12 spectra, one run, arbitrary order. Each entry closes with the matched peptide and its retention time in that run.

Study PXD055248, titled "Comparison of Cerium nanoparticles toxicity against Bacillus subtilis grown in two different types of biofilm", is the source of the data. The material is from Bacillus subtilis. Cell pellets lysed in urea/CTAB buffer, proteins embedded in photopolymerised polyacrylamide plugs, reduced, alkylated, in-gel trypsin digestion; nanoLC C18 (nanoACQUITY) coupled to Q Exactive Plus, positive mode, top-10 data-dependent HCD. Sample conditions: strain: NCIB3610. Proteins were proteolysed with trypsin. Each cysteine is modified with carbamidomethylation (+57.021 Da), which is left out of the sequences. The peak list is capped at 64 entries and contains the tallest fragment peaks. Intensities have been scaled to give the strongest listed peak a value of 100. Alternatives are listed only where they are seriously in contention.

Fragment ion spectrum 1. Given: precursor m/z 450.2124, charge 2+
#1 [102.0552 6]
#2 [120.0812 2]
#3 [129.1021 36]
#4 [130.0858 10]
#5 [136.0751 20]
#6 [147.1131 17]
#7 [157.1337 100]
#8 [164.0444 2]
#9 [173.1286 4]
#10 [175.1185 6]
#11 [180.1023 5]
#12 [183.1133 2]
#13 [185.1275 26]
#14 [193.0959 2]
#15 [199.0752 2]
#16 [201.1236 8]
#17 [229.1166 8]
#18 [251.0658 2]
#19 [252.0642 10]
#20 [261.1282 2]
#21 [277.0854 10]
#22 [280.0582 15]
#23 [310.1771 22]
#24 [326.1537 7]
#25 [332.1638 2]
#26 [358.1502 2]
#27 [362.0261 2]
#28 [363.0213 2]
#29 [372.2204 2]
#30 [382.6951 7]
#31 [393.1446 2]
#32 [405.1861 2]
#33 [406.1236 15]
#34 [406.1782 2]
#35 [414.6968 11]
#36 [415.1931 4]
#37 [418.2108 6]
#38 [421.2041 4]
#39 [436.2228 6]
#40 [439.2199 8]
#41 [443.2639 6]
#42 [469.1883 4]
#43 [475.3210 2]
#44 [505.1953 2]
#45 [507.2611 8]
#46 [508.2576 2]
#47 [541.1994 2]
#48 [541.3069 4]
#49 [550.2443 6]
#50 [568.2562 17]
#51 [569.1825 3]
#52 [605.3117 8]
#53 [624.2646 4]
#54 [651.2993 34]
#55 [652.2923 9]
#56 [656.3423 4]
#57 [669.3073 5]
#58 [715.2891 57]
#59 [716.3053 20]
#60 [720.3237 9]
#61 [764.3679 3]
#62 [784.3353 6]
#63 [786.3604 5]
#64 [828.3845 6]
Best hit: ALM(ox)EEYK - 99%
Ion assignments:
- a2, 157.1337
- y5, 715.2891
- y1-H2O, 129.1021
- y5-CH4SO, 651.2993
- b2, 185.1275
- y2, 310.1771
- Y immonium, 136.0751
- y1, 147.1131
- y4, 568.2562
- y6++, 414.6968
- int(M(ox)E), 277.0854
- y1-NH3, 130.0858
- y3, 439.2199
- y5-CH4SO++, 326.1537
- y6-CH4SO++, 382.6951
- y4-H2O, 550.2443
- y6, 828.3845
- prec-CH4SO++, 418.2108
- E immonium, 102.0552
- y3-H2O, 421.2041
- int(LM(ox)), 261.1282
- b3, 332.1638
- y6-NH3++, 406.1782
- y5++, 358.1502
Recorded at 11.4 min

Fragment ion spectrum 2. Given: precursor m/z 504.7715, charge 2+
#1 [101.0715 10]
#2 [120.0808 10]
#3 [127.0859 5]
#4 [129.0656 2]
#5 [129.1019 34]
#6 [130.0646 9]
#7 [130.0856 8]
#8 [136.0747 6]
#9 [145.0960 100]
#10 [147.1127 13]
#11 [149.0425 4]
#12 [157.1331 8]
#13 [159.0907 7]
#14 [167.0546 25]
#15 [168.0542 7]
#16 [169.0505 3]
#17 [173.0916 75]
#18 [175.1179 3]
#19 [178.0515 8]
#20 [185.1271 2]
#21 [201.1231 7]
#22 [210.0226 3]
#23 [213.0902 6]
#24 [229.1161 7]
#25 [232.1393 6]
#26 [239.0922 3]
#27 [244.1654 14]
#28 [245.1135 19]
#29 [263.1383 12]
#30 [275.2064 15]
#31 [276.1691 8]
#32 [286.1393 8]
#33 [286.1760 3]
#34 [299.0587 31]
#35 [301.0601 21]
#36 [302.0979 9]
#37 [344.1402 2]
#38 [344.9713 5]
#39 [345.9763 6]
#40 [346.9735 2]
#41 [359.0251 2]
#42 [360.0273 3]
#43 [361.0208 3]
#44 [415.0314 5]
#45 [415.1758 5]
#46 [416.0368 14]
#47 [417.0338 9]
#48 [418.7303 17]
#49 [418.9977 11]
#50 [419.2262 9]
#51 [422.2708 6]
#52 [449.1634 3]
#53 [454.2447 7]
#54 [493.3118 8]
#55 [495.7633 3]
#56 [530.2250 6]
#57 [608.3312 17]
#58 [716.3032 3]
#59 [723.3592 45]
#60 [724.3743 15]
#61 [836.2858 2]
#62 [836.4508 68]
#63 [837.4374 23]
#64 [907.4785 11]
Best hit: TALDDAFKK - 99%
Ion assignments:
- a2, 145.0960
- b2, 173.0916
- y7, 836.4508
- y6, 723.3592
- y1-H2O, 129.1019
- y7++, 418.7303
- y5, 608.3312
- y2, 275.2064
- y1, 147.1127
- y8, 907.4785
- F immonium, 120.0808
- int(DDA), 302.0979
- int(AL-CO), 157.1331
- y1-NH3, 130.0856
- int(FK), 276.1691
- y4, 493.3118
- int(LD-CO), 201.1231
- y8++, 454.2447
- int(LD), 229.1161
- y3, 422.2708
- prec-H2O++, 495.7633
- b3, 286.1760
- int(DDAF), 449.1634
- int(AL), 185.1271
Recorded at 19.5 min

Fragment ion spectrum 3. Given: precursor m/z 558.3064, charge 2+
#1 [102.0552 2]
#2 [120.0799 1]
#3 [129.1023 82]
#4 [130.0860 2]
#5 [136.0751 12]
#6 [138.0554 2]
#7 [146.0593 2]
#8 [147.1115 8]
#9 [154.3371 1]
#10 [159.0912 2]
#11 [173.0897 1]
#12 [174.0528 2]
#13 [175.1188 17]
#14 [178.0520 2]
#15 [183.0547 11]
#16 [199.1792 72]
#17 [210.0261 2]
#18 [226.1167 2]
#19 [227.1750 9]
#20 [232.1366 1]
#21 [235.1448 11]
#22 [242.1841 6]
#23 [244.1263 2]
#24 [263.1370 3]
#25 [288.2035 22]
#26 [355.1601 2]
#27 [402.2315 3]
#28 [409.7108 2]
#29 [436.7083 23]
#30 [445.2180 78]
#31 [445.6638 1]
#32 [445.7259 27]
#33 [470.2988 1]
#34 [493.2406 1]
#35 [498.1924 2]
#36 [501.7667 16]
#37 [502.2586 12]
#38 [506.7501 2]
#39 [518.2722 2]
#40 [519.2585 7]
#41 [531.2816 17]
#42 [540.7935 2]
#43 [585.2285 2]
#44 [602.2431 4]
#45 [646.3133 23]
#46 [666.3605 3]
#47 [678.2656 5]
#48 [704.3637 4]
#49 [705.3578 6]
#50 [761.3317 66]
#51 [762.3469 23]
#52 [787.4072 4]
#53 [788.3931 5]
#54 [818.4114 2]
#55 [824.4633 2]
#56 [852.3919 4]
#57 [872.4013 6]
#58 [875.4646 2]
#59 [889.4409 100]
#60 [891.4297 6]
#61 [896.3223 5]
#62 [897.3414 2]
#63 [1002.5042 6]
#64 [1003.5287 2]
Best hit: LIKDDNEIR - 99%
Ion assignments:
- y7, 889.4409
- y7++, 445.2180
- a2, 199.1792
- y6, 761.3317
- y5, 646.3133
- y7-NH3++, 436.7083
- y2, 288.2035
- y4, 531.2816
- y1, 175.1188
- y8++, 501.7667
- b2, 227.1750
- y8, 1002.5042
- int(IK), 242.1841
- y7-NH3, 872.4013
- E immonium, 102.0552
- int(KD), 244.1263
- b4, 470.2988
Recorded at 12.4 min

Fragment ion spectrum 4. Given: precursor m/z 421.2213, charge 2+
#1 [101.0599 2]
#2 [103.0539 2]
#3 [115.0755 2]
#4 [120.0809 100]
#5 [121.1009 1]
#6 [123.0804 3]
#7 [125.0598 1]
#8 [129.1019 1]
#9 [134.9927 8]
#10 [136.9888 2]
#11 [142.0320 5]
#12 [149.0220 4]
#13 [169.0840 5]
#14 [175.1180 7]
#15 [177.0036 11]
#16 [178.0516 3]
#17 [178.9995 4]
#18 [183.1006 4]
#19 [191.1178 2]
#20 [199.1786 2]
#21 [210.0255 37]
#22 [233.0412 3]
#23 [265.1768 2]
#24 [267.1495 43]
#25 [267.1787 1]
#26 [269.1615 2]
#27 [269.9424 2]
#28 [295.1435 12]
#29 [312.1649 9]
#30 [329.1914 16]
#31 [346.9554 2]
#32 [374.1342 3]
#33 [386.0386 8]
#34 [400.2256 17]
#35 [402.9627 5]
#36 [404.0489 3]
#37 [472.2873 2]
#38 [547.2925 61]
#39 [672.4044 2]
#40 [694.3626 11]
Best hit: FFFAPGR - 99%
Ion assignments:
- F immonium, 120.0809
- y5, 547.2925
- a2, 267.1495
- y4, 400.2256
- y3, 329.1914
- b2, 295.1435
- y6, 694.3626
- y3-NH3, 312.1649
- y1, 175.1180
Recorded at 37.0 min

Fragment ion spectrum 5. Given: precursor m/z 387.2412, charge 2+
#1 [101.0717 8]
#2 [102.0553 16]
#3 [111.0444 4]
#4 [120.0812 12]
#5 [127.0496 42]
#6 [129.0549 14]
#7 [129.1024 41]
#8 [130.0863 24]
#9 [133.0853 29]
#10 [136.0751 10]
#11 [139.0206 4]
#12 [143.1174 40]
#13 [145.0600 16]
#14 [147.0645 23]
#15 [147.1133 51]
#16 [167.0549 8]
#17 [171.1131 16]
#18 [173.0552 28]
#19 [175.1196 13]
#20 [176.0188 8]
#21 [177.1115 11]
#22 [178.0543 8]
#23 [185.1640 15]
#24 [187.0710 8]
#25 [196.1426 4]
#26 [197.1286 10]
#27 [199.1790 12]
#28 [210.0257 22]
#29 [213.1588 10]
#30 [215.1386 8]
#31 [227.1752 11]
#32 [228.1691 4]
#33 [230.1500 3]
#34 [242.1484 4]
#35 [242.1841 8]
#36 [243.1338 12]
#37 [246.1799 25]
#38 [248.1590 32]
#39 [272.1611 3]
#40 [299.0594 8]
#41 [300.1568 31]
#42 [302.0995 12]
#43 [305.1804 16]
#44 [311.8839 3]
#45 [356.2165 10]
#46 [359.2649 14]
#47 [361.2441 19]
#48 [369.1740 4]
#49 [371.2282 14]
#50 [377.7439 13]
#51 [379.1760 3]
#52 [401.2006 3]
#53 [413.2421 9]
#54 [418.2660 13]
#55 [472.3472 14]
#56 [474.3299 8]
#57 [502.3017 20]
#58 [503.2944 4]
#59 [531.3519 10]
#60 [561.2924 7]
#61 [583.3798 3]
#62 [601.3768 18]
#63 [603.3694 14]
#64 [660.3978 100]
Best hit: IGEIITK - 99%
Ion assignments:
- y6, 660.3978
- y1, 147.1133
- y1-H2O, 129.1024
- a2, 143.1174
- y2, 248.1590
- b3, 300.1568
- y1-NH3, 130.0863
- y3, 361.2441
- E immonium, 102.0553
- b2, 171.1131
- y5, 603.3694
- int(EII), 356.2165
- b4, 413.2421
- y4, 474.3299
- y2-H2O, 230.1500
- a3, 272.1611
Recorded at 18.9 min

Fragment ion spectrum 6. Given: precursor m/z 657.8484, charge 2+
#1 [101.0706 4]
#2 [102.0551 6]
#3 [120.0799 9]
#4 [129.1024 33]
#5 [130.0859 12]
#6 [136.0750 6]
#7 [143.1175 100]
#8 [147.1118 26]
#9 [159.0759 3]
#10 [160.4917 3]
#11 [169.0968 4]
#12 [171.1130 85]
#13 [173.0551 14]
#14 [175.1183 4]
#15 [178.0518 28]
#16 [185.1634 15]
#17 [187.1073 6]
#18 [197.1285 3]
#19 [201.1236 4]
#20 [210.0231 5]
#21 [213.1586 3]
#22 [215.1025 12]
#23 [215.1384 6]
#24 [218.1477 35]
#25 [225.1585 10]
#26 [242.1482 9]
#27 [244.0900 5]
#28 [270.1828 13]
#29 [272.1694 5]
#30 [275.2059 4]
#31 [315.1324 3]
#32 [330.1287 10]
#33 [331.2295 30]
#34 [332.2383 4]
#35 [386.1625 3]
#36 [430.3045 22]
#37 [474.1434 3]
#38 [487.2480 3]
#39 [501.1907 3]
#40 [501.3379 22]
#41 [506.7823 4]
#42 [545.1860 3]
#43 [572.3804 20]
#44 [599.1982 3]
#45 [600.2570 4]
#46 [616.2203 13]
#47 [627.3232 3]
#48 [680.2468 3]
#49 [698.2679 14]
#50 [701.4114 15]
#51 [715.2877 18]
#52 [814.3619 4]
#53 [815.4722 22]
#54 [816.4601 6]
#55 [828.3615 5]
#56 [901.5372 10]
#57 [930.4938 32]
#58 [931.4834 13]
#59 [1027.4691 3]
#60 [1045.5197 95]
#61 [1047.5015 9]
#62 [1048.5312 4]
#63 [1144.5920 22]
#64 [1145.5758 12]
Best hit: GLVDDNEAAVIAK - 99%
Ion assignments:
- a2, 143.1175
- y10, 1045.5197
- b2, 171.1130
- y2, 218.1477
- y1-H2O, 129.1024
- y9, 930.4938
- y3, 331.2295
- y1, 147.1118
- y11, 1144.5920
- y8, 815.4722
- y5, 501.3379
- y4, 430.3045
- y6, 572.3804
- y7, 701.4114
- b3, 270.1828
- int(VD), 215.1025
- y1-NH3, 130.0859
- int(VDD), 330.1287
- E immonium, 102.0551
- int(VD-CO), 187.1073
- b8, 814.3619
- y2-NH3, 201.1236
- int(LV), 213.1586
- int(NEA), 315.1324
Recorded at 29.3 min

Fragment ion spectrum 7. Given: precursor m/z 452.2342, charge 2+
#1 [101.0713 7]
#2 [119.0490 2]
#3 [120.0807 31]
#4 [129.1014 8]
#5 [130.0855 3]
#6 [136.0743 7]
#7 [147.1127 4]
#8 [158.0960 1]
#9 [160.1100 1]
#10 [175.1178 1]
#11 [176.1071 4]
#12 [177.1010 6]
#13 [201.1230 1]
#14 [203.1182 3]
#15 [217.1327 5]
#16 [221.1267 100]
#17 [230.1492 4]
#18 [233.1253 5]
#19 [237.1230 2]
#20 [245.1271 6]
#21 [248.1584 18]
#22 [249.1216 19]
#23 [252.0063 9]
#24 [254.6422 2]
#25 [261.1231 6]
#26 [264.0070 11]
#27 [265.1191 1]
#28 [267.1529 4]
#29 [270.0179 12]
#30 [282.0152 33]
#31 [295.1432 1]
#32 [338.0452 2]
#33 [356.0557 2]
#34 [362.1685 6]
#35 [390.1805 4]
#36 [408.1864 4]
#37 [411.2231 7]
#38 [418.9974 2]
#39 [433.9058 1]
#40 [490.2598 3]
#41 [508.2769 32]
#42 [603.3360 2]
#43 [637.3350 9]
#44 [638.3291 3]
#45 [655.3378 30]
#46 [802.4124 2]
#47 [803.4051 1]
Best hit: TFFPYTK - 99%
Ion assignments:
- a2, 221.1267
- y4, 508.2769
- F immonium, 120.0807
- y5, 655.3378
- b2, 249.1216
- y2, 248.1584
- y5-H2O, 637.3350
- y1-H2O, 129.1014
- y3, 411.2231
- Y immonium, 136.0743
- int(FP), 245.1271
- int(PY), 261.1231
- int(PYT), 362.1685
- int(FP-CO), 217.1327
- y1, 147.1127
- y2-H2O, 230.1492
- y4-H2O, 490.2598
- y1-NH3, 130.0855
- y6, 802.4124
- int(YT-CO), 237.1230
- y4++, 254.6422
- int(YT), 265.1191
- int(FF), 295.1432
Recorded at 31.1 min

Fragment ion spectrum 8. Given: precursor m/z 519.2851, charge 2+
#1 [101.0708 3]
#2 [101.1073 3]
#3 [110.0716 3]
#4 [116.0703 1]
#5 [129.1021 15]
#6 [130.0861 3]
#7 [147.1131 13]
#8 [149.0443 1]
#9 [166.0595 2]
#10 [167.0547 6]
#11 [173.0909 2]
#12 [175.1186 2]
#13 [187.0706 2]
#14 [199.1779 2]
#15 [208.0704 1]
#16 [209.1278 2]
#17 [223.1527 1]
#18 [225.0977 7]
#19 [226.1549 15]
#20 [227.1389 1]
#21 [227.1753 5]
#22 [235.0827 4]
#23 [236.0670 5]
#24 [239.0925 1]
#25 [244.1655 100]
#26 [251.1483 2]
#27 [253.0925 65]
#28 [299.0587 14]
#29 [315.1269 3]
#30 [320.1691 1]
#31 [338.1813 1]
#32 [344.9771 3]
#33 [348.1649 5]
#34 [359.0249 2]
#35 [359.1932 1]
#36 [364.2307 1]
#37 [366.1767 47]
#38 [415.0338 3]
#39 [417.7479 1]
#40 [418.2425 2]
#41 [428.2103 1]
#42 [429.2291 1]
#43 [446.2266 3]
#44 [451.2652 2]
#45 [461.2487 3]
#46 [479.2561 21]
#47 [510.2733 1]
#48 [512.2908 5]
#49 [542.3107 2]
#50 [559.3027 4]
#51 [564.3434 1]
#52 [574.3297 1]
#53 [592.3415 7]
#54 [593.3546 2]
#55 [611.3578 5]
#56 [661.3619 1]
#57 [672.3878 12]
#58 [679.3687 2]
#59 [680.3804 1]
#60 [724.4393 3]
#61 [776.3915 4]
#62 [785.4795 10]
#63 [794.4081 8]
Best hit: DHIIISDPK - 99%
Ion assignments:
- y2, 244.1655
- b2, 253.0925
- b3, 366.1767
- b4, 479.2561
- y1-H2O, 129.1021
- y2-H2O, 226.1549
- y1, 147.1131
- y6, 672.3878
- y7, 785.4795
- b7, 794.4081
- b5, 592.3415
- a2, 225.0977
- int(II), 227.1753
- b3-H2O, 348.1649
- b7-H2O, 776.3915
- y5, 559.3027
- b2-H2O, 235.0827
- y4, 446.2266
- K immonium, 101.1073
- y1-NH3, 130.0861
- H immonium, 110.0716
- b4-H2O, 461.2487
- b6, 679.3687
- a4, 451.2652
- int(HI), 251.1483
- a3, 338.1813
- b6-H2O, 661.3619
- y3, 359.1932
- prec-H2O++, 510.2733
- b5-H2O, 574.3297
- y4-H2O, 428.2103
- y2-NH3, 227.1389
- int(HII), 364.2307
Recorded at 17.1 min

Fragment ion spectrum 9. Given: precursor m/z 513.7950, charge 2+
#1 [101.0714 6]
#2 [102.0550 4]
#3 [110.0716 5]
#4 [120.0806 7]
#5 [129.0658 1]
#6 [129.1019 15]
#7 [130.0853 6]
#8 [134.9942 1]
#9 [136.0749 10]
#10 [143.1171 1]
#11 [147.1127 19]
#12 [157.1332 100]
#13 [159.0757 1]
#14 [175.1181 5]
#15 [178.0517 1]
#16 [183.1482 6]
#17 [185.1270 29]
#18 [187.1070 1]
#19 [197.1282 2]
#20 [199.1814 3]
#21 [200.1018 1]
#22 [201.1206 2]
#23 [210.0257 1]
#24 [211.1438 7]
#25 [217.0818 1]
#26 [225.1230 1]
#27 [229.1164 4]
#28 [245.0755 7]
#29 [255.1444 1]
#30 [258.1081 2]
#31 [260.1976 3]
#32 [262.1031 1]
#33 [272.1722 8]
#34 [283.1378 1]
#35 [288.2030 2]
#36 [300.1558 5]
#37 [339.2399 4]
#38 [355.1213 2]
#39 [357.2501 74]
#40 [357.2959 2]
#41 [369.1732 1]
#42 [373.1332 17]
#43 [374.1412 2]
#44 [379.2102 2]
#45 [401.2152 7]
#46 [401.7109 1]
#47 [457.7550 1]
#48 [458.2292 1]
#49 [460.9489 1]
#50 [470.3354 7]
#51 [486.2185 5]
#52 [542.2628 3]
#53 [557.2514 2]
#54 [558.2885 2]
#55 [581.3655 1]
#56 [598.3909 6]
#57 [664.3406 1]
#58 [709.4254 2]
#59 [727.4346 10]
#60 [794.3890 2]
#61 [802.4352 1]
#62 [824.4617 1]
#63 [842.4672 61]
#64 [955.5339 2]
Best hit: ALDEQIPLK - 99%
Ion assignments:
- a2, 157.1332
- y3, 357.2501
- y7, 842.4672
- b2, 185.1270
- y1, 147.1127
- int(DEQ), 373.1332
- y1-H2O, 129.1019
- y6, 727.4346
- int(DE), 245.0755
- y4, 470.3354
- int(IP), 211.1438
- y1-NH3, 130.0853
- y5, 598.3909
- Q immonium, 101.0714
- int(IP-CO), 183.1482
- b3, 300.1558
- int(LDEQ), 486.2185
- E immonium, 102.0550
- int(LD), 229.1164
- y3-H2O, 339.2399
- y2, 260.1976
- int(EQ), 258.1081
- y6-H2O, 709.4254
- y8, 955.5339
- b5, 557.2514
- y5-NH3, 581.3655
- y7-H2O, 824.4617
- int(DE-CO), 217.0818
Recorded at 29.0 min

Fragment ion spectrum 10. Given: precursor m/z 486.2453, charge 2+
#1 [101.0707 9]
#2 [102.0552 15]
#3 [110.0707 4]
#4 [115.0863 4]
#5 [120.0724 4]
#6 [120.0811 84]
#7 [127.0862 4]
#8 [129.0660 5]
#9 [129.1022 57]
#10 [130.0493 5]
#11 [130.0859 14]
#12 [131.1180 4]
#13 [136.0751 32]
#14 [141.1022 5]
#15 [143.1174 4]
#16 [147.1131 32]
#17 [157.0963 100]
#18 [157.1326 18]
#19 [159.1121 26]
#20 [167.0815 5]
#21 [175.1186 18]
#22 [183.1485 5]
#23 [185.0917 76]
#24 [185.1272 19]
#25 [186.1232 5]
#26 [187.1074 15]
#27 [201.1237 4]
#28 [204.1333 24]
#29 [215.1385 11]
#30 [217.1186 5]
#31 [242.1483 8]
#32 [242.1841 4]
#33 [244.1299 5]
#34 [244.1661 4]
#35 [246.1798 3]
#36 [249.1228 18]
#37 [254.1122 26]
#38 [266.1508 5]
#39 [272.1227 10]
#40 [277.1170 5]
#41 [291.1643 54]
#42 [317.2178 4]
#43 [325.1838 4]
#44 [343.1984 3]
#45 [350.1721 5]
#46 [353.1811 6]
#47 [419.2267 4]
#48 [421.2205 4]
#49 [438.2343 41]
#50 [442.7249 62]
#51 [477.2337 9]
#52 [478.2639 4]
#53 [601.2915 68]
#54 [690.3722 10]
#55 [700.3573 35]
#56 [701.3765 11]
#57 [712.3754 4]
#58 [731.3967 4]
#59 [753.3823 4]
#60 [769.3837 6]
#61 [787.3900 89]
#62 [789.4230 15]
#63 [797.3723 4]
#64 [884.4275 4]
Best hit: SPSVYFSGK - 99%
Ion assignments:
- a2, 157.0963
- y7, 787.3900
- F immonium, 120.0811
- b2, 185.0917
- y5, 601.2915
- y8++, 442.7249
- y1-H2O, 129.1022
- y3, 291.1643
- y4, 438.2343
- y6, 700.3573
- y1, 147.1131
- Y immonium, 136.0751
- b3-H2O, 254.1122
- y2, 204.1333
- y2-NH3, 187.1074
- y1-NH3, 130.0859
- b3, 272.1227
- prec-H2O++, 477.2337
- b4-H2O, 353.1811
- y7-H2O, 769.3837
- a3, 244.1299
- b2-H2O, 167.0815
- y2-H2O, 186.1232
Recorded at 20.4 min

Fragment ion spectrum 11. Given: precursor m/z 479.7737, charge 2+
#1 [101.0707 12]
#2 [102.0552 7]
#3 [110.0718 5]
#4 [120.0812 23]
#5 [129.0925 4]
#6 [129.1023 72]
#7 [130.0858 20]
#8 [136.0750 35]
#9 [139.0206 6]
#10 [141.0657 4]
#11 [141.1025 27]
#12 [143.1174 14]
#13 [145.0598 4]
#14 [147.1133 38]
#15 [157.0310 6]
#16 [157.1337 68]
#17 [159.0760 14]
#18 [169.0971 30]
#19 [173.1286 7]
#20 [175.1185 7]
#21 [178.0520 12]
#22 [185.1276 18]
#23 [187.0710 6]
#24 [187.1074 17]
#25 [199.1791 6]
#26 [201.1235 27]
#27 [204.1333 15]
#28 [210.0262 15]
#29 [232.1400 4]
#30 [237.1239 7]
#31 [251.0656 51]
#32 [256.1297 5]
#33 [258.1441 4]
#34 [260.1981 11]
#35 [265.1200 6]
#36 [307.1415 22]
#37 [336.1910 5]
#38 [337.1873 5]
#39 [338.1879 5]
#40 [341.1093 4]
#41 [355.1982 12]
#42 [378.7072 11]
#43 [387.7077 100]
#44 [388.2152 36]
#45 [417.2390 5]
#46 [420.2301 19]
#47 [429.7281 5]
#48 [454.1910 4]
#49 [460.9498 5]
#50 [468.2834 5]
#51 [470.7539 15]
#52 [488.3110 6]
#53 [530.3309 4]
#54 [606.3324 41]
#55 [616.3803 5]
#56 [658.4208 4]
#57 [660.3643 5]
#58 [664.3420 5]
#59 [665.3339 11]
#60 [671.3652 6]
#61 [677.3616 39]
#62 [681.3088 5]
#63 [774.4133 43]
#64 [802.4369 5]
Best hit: AIPASVICK - 99%
Ion assignments:
- y7++, 387.7077
- y1-H2O, 129.1023
- a2, 157.1337
- y7, 774.4133
- y5, 606.3324
- y6, 677.3616
- y1, 147.1133
- int(PA), 169.0971
- int(PA-CO), 141.1025
- y2, 307.1415
- y1-NH3, 130.0858
- y3, 420.2301
- b2, 185.1276
- int(SV), 187.1074
- int(AS), 159.0760
- int(PASV), 355.1982
- y7-H2O++, 378.7072
- int(PAS), 256.1297
- int(ASV), 258.1441
- int(AS-H2O), 141.0657
Recorded at 22.9 min

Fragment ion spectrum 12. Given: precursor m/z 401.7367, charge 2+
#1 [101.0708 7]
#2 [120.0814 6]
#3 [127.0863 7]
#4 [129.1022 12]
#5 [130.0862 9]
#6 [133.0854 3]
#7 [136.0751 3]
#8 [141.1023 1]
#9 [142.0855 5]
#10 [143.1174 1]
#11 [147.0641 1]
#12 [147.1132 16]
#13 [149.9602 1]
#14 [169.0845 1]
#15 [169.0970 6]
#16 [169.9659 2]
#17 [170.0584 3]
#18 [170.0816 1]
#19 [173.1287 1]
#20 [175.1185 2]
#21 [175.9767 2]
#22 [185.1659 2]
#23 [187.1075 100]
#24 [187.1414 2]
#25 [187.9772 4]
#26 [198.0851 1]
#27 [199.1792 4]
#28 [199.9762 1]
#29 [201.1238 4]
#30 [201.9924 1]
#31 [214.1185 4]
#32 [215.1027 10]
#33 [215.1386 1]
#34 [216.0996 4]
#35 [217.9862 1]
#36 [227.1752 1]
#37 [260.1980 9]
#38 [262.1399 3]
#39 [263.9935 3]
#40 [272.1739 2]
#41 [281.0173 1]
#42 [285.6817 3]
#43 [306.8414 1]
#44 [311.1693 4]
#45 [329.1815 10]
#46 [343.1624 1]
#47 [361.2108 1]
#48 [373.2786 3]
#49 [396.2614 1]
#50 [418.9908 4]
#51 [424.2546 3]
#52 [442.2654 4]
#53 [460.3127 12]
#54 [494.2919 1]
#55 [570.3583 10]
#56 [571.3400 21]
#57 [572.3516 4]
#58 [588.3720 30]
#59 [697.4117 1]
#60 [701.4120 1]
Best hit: DVQSLIK - 98%
Ion assignments:
- a2, 187.1075
- y5, 588.3720
- y5-NH3, 571.3400
- y1, 147.1132
- y4, 460.3127
- y1-H2O, 129.1022
- y5-H2O, 570.3583
- b2, 215.1027
- int(QSL), 329.1815
- y1-NH3, 130.0862
- y2, 260.1980
- Q immonium, 101.0708
- int(QSLI), 442.2654
- int(QS), 216.0996
- int(SL), 201.1238
- int(QSL-H2O), 311.1693
- int(LI-CO), 199.1792
- y5-H2O++, 285.6817
- y3, 373.2786
- int(LI), 227.1752
- b3, 343.1624
- int(SL-CO), 173.1287
Recorded at 24.8 min